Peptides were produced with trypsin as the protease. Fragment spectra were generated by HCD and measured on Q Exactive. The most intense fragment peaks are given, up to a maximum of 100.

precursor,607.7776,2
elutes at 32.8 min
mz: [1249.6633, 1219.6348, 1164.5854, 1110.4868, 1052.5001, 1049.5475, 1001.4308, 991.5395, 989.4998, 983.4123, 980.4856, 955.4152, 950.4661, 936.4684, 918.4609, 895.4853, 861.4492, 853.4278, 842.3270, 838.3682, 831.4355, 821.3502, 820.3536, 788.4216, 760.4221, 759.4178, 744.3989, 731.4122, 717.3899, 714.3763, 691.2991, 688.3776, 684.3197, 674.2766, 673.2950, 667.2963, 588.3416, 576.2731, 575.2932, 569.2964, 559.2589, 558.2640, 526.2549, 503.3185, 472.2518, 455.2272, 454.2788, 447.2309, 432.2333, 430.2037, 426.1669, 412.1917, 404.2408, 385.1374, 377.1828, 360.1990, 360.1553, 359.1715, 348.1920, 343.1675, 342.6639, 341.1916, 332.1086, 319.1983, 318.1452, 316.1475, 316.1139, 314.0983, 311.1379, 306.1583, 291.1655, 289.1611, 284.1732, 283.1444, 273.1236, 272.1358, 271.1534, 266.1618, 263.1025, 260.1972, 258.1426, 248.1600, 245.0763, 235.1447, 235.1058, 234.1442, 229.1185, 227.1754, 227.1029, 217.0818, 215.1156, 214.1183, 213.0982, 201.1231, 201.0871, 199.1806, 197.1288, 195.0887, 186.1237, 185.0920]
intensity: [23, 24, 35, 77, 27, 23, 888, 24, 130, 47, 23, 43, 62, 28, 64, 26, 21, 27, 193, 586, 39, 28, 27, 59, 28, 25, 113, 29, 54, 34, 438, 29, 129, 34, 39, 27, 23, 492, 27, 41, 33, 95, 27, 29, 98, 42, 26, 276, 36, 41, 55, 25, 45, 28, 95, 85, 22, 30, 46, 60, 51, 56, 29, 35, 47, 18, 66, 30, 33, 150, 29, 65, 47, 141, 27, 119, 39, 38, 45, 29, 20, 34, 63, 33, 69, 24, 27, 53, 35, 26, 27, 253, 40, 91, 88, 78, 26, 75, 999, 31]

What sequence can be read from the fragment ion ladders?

Precursor neutral mass is 1213.541 Da (m/z 607.7776, charge state 2+).

y ladder as read from the C-terminus, with water plus a proton (19.018) as the base:
y 289.1611: +270.1433 = a gap, perhaps N + R
y 360.1990: +71.0379 = A
y 447.2309: +87.0319 = S
y 576.2731: +129.0422 = E
y 691.2991: +115.0260 = D
y 838.3682: +147.0691 = F
y 1001.4308: +163.0626 = Y
End of the y ladder to MH+: 213.12 = a gap, perhaps G + R, or N + V

b ions in order from the N-terminus, measured from a proton (1.007):
b2 214.1183: +213.1110 = a gap, perhaps G + R, or N + V
b3 377.1828: +163.0645 = Y
b 983.4123: +606.2295 = an open gap
Subtracting water and the last b ion from MH+: 213.13 = a gap, perhaps G + R, or N + V

Between the cleavages of b 983.4123 and y 289.1611, by the precursor mass: 57.02 = G

That gives {213.1110}YFDESAG{213.13}; these steps do not settle the rest.

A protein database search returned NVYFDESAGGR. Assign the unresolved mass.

The gap of 213.1110 is NV, calculated 213.111.
The gap of 213.13 is GR, calculated 213.123.
The whole peptide comes to 1213.536 Da, against 1213.541 measured.

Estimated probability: 99%
Matched peaks:
mz,ion
289.1611,y3
360.1990,y4
447.2309,y5
576.2731,y6
691.2991,y7
838.3682,y8
1001.4308,y9
214.1183,b2
377.1828,b3
983.4123,b9
215.1156,y2-17
271.1534,y3-18
272.1358,y3-17
430.2037,y5-17
558.2640,y6-18
673.2950,y7-18
674.2766,y7-17
820.3536,y8-18
359.1715,b3-18
360.1553,b3-17
186.1237,a2
955.4152,a9
217.0818,int. ES
235.1058,int. FD-28
245.0763,int. DE
263.1025,int. FD
283.1444,int. YF-28
311.1379,int. YF
314.0983,int. DES-18
332.1086,int. DES
426.1669,int. YFD
821.3502,y8-18 iso1